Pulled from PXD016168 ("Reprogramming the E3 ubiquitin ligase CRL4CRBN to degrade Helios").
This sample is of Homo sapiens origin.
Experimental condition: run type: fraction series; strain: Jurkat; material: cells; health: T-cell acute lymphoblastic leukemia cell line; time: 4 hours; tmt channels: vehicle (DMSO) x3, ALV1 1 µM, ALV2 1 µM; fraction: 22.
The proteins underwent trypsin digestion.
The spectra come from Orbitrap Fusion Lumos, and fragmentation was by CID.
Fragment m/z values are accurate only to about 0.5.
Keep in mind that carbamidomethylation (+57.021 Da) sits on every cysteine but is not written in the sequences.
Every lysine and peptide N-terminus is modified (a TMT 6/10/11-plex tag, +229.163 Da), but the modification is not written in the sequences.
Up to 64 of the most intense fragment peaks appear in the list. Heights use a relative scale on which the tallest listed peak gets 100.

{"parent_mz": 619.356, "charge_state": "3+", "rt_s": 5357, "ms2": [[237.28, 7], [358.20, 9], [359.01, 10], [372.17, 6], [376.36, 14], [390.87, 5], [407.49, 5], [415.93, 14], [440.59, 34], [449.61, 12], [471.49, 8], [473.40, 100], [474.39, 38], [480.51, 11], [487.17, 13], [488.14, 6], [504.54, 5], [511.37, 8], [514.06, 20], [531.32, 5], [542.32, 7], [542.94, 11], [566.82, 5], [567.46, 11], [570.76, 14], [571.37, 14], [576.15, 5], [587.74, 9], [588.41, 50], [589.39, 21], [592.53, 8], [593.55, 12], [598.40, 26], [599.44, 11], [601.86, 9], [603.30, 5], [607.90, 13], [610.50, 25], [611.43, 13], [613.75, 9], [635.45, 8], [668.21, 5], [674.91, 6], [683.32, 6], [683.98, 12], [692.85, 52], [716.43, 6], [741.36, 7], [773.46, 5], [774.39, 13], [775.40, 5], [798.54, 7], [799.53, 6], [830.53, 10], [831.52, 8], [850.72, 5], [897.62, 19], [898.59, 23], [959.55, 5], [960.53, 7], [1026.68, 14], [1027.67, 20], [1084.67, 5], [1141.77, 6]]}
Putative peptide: PALVSTVEGGQDPK - very strong, 99%
PTMs: only the fixed ones | Formula: C76[13C]8H140N18[15N]2O26 | Matched intensity: 62% | Taxon: Homo sapiens | Precursor neutral mass: 1855.046 Da
Peak annotations: y2(2+) at 237.28, y4(2+) at 359.01, y1 at 376.36, y6(2+) at 415.93, b7-H2O(2+) at 440.59, b7(2+) at 449.61, y7-H2O(2+) at 471.49, y2 at 473.40, y2 M+1 at 474.39, y7(2+) at 480.51, b3 at 511.37, b8(2+) at 514.06, b9(2+) at 542.32, b10(2+) at 570.76, y3 at 588.41, y3 M+1 at 589.39, b4-H2O at 592.53, b4 at 610.50, b4 M+1 at 611.43, precursor-H2O(3+) at 613.75, b12(2+) at 692.85, y4 at 716.43, y5 at 773.46, b6 at 798.54, y6 at 830.53, b7 at 897.62, y7 at 959.55, b8 at 1026.68